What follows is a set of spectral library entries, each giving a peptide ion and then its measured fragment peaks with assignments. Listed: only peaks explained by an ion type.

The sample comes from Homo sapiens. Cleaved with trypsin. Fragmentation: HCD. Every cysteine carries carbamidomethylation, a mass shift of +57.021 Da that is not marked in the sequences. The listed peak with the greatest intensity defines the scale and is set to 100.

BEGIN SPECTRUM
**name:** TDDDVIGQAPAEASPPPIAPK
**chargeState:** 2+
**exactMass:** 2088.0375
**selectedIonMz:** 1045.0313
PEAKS
peak 1174.646 I=100 (y12), peak 719.445 I=65 (y7), peak 1430.768 I=48 (y15), peak 546.205 I=39 (b5)
peak 1245.673 I=36 (y13), peak 244.167 I=33 (y2), peak 447.135 I=33 (b4), peak 915.413 I=19 (b9)
peak 518.209 I=15 (a5), peak 315.204 I=15 (y3), peak 1543.844 I=15 (y16), peak 476.286 I=14 (internal PPPIA)
peak 528.195 I=14 (b5-H2O), peak 659.289 I=12 (b6), peak 806.483 I=11 (y8), peak 844.376 I=10 (b8)
peak 257.125 I=7 (internal GQA), peak 129.103 I=7 (y1-H2O), peak 217.083 I=6 (b2), peak 622.383 I=6 (y6)
peak 332.108 I=6 (b3), peak 1006.542 I=6 (y10)
END SPECTRUM
Certainty: almost certain, 99%

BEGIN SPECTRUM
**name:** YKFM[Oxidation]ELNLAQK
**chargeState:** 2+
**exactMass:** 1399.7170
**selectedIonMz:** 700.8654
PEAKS
peak 129.102 I=100 (y1-H2O), peak 1109.561 I=46 (y9), peak 619.333 I=25 (y10^2), peak 1045.562 I=24 (y9-CH4SO)
peak 147.113 I=23 (y1), peak 292.165 I=22 (b2), peak 136.076 I=20 (Y immonium), peak 962.495 I=14 (y8)
peak 815.462 I=13 (y7), peak 275.170 I=13 (y2), peak 669.368 I=12 (parent-CH4SO^2 iso1), peak 668.870 I=11 (parent-CH4SO^2)
peak 258.144 I=11 (y2-NH3), peak 1126.548 I=10 (b9), peak 130.085 I=9 (y1-NH3), peak 942.441 I=9 (b7)
peak 346.209 I=8 (y3), peak 439.234 I=8 (b3), peak 898.502 I=8 (y8-CH4SO), peak 686.424 I=8 (y6)
peak 101.071 I=6 (Q immonium), peak 257.160 I=6 (y2-H2O), peak 573.337 I=6 (y5), peak 120.080 I=6 (F immonium)
peak 275.139 I=6 (b2-NH3), peak 459.292 I=5 (y4)
END SPECTRUM
Certainty: almost certain, 99%